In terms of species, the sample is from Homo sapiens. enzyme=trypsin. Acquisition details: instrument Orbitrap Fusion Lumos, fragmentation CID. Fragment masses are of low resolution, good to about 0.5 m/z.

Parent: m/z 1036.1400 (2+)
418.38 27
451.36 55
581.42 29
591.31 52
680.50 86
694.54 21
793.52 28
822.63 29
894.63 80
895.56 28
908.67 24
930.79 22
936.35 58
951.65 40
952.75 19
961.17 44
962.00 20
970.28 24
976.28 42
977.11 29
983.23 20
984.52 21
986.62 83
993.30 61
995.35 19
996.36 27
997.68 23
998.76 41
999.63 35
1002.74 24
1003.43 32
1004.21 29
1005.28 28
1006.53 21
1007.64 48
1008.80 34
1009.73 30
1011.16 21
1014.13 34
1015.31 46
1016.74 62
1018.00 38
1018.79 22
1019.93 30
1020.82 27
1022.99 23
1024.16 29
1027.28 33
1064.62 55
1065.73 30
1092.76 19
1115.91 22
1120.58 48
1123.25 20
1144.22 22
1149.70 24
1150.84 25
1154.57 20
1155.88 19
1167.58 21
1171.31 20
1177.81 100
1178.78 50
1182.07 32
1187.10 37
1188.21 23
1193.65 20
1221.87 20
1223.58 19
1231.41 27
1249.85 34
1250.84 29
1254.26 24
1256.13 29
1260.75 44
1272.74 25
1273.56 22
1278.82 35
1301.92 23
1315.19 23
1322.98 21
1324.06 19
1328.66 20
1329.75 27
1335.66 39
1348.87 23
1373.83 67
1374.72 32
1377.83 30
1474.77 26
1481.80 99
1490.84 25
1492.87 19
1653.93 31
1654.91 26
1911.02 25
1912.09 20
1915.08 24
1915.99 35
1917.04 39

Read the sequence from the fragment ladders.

The uncharged mass of the precursor at m/z 1036.1400 (2+) is 2070.265 Da.

y ions: C-terminus first, starting mass water plus a proton (19.018):
y1 451.36: +432.34 = K(+304.21)
y3 680.50: +229.14 = possibly D + N, or Q + T
y4 793.52: +113.02 = L/I
y5 894.63: +101.11 = T
y6 1007.64: +113.01 = L/I
y7 1120.58: +112.94 = L/I
y8 1249.85: +129.27 = E
y9 1377.83: +127.98 = Q
y10 1490.84: +113.01 = L/I
y11 1653.93: +163.09 = Y
Final y -> MH+: 417.34 = L/I with the terminal +304.21

b ladder as read from the N-terminus, with a proton (1.007) as the base:
b1 418.38: +417.37 = L/I with the terminal +304.21
b2 581.42: +163.04 = Y
b3 694.54: +113.12 = L/I
b4 822.63: +128.09 = Q
b5 951.65: +129.02 = E
b6 1064.62: +112.97 = L/I
b7 1177.81: +113.19 = L/I
b8 1278.82: +101.01 = T
b10 1492.87: +214.05 = possibly D + V, or L/I + T
MH+ less water exceeds the last b ion by 560.39, corresponding to possibly K(+304.21) + Q

Across the two ladders, b 1492.87 to the complement of y 680.50: 101.09 = T
Across the two ladders, b 1492.87 to the complement of y 451.36: 128.05 = Q

Peptide: (+304.21)-LYLQELITITQK(+304.21) | calculated mass: 2070.259 Da. The mass differences alone cannot distinguish L from I.

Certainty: 0.90
Ions assigned: 418.38 b1+; 451.36 y1+; 581.42 b2+; 680.50 y3+; 694.54 b3+; 793.52 y4+; 822.63 b4+; 894.63 y5+; 895.56 y5+ 13C; 951.65 b5+; 952.75 b5+ 13C; 1007.64 y6+; 1008.80 y6+ 13C; 1027.28 precursor-H2O++; 1064.62 b6+; 1065.73 b6+ 13C; 1120.58 y7+; 1177.81 b7+; 1178.78 b7+ 13C; 1249.85 y8+; 1250.84 y8+ 13C; 1260.75 b8-H2O+; 1278.82 b8+; 1377.83 y9+; 1490.84 y10+; 1492.87 b10+; 1653.93 y11+; 1654.91 y11+ 13C